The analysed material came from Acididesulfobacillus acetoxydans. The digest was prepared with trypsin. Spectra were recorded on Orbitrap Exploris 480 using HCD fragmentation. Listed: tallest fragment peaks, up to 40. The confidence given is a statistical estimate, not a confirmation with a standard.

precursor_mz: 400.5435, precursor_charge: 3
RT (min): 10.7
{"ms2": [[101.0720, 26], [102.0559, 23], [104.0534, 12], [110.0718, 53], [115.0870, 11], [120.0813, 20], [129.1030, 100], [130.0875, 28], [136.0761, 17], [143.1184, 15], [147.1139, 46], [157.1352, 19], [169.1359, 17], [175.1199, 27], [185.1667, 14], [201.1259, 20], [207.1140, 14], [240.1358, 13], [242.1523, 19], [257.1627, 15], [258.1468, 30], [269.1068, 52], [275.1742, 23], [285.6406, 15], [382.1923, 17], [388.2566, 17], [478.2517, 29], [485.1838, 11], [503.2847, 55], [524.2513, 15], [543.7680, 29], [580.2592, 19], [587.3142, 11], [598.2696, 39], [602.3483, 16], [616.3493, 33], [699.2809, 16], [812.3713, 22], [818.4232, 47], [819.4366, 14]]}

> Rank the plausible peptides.
LMHSEVDIQK (99%)

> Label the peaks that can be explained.
101.0720 Imm-Q
102.0559 Imm-E
104.0534 Imm-M
110.0718 Imm-H
129.1030 y1-H2O
130.0875 y1-NH3
147.1139 y1
242.1523 int. IQ
257.1627 y2-H2O
258.1468 y2-NH3
269.1068 int. MH
275.1742 y2
382.1923 b3
388.2566 y3
478.2517 y8++
485.1838 int. MHSE
503.2847 y4
543.7680 y9++
580.2592 b5-H2O
598.2696 b5
602.3483 y5
812.3713 b7
818.4232 y7